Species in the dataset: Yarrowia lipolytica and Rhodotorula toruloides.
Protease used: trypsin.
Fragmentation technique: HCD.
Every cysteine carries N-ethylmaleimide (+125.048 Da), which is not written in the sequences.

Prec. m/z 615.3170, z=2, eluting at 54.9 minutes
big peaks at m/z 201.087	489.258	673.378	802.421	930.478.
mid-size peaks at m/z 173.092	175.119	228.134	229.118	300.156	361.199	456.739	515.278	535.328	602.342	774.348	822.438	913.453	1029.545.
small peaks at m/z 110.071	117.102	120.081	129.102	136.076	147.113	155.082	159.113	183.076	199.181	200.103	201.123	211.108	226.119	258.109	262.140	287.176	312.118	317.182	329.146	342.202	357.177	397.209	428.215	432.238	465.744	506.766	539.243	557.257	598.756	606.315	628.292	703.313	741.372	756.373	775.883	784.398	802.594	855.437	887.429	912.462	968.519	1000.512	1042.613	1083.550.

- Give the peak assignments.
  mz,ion
173.092,a2+
175.119,y1+
183.076,b2-H2O+
201.087,b2+
201.123,int EV-CO
211.108,int EV-H2O
228.134,int VQ
229.118,int EV
258.109,int QE
300.156,b3+
329.146,int QEA
357.177,int EVQ
361.199,y2+
428.215,b4+
432.238,y3+
456.739,y8-H2O++
465.744,y8++
489.258,y4+
506.766,y9-NH3++
515.278,y9++
539.243,b5-H2O+
557.257,b5+
602.342,y5+
606.315,p-H2O++
628.292,b6+
673.378,y6+
741.372,b7+
802.421,y7+
912.462,y8-H2O+
913.453,y8-NH3+
930.478,y8+
1029.545,y9+

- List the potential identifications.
  AEVQEALGAWR
Chance of being right: 99%

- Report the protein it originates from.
  BY PROTMAP: gi|342319092|gb|EGU11043.1| Ras-related GTP-binding protein C [Rhodotorula glutinis ATCC 204091] (FGENESH: predicted gene_3.152, A0A0K3CBD5, Rhodotorula toruloides), residues 384 to 394 (shared; other genes: 1).

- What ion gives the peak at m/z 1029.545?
  The ion y9+ accounts for m/z 1029.545: the last 9 residues (VQEALGAWR), charge 1+.

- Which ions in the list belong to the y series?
  y1, y2, y3, y4, y5, y6, y7, y8 and y9.